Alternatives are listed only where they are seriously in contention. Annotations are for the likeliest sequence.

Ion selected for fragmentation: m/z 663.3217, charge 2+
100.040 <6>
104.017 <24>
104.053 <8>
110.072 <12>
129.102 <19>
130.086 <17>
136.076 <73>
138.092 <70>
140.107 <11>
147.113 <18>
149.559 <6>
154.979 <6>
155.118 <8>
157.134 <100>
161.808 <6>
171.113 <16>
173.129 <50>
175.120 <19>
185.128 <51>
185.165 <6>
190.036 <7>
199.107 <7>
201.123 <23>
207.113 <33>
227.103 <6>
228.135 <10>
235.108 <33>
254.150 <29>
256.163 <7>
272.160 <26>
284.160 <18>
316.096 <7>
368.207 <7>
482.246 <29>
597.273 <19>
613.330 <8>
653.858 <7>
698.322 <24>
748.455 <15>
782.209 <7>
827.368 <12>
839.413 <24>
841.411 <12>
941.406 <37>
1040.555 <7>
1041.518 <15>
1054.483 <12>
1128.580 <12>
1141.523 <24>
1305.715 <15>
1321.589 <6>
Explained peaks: 147.113 -> y1 | 482.246 -> y4 | 597.273 -> y5 | 698.322 -> y6 | 827.368 -> y7 | 941.406 -> y8 | 1054.483 -> y9 | 1141.523 -> y10 | 185.128 -> b2 | 272.160 -> b3 | 129.102 -> y1-H2O | 130.086 -> y1-NH3 | 254.150 -> b3-H2O | 157.134 -> a2 | 104.053 -> imm M
Top hit: ALSLNETDGFMK
Probability: 0.99
Intensity explained: 42% | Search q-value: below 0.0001 | From protein: Dihydrolipoyl dehydrogenase (pdhD, P21880) | Taxon: Bacillus subtilis | Order not fixed by the main ion series: A1-L2, G9-M11

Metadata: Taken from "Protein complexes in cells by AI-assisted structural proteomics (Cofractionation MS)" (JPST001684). Taxon: Bacillus subtilis subsp. subtilis str. 168. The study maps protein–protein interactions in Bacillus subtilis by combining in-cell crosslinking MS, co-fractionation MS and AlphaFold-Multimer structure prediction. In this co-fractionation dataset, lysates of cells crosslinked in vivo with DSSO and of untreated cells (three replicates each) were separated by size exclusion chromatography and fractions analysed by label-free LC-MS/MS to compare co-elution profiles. Conditions of this sample: strain: 168. Proteins were subjected to digestion with trypsin. The instrument was Q Exactive.